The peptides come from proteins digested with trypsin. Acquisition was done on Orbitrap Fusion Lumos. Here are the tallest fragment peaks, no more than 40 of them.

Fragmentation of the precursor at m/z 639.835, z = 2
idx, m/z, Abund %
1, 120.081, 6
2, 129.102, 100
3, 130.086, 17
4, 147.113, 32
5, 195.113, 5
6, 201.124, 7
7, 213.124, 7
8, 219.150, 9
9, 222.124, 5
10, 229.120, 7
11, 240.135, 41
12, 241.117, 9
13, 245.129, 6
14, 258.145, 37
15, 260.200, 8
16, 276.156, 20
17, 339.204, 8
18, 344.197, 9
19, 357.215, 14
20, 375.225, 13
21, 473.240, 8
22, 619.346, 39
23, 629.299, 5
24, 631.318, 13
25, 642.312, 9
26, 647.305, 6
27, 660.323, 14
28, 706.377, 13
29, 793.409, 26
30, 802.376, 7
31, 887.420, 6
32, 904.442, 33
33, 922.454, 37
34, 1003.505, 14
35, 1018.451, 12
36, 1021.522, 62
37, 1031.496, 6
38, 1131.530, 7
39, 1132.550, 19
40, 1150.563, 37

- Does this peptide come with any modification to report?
  The answer is no.

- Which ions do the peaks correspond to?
  y1+ +K 147.113; y2+ +E 276.156; y3+ +V 375.225; y5+ +PF 619.346; y6+ +S 706.377; y7+ +S 793.409; y8+ +E 922.454; y9+ +V 1021.522; y10+ +E 1150.563; b2+ +KE 258.145; b3+ +V 357.215; b6+ +ESS 660.323; b8+ +PF 904.442; b9+ +V 1003.505; b10+ +E 1132.550; y1-H2O+ 129.102; y1-NH3+ 130.086; b2-H2O+ 240.135; b2-NH3+ 241.117; b3-H2O+ 339.204; b6-H2O+ 642.312; b8-NH3+ 887.420; precursor-NH3++ 631.318; internal EV-CO 201.124; internal EV 229.120; internal PF 245.129; internal PFV 344.197; internal PFVE 473.240; imm F 120.081

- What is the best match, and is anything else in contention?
    KEVESSPFVEK (99%)

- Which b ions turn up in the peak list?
  b2, b3, b6, b8, b9 and b10.